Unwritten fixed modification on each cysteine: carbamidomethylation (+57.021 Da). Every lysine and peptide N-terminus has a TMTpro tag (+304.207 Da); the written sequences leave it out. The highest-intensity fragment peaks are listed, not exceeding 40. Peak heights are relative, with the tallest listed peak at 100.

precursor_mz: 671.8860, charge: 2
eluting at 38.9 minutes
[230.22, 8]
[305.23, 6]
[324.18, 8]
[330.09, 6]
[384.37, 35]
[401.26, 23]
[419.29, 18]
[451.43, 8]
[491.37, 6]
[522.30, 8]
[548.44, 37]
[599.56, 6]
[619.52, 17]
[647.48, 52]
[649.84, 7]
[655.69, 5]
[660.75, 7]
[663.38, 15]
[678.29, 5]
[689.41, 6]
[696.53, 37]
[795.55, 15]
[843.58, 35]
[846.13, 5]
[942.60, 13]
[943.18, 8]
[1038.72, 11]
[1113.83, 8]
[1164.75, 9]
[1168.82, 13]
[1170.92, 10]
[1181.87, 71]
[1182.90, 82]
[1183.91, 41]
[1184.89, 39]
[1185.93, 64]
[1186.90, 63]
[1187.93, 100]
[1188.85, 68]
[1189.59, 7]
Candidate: NEVPVVPER (0.99)
Formula: C53[13C]7H100N14[15N]2O18; Calculated mass: 1341.7577 Da; Error: -0.2 ppm; Backbone bonds with an ion: 7 of 8; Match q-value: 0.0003; From protein: Alpha-2-macroglobulin-P (A2m, Q6GQT1); Taxon: Mus musculus; Order taken from the database: P7-E8
What each peak is: y3+ (401.26), b1+ (419.29), b2+ (548.44), y5+ (599.56), a3+ (619.52), b3+ (647.48), y6+ (696.53), y7+ (795.55), b5+ (843.58), b6+ (942.60), b8+ (1168.82)

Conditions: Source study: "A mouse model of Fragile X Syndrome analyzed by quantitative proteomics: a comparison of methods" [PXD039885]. Species: Mus musculus. Sample details: material: cerebellum; tmt mix: wild type and Fmr1 knockout. Digestion: trypsin. Fragmentation by HCD; spectra measured on Orbitrap Eclipse. Fragments were measured at unit resolution, so match them within 0.5 m/z.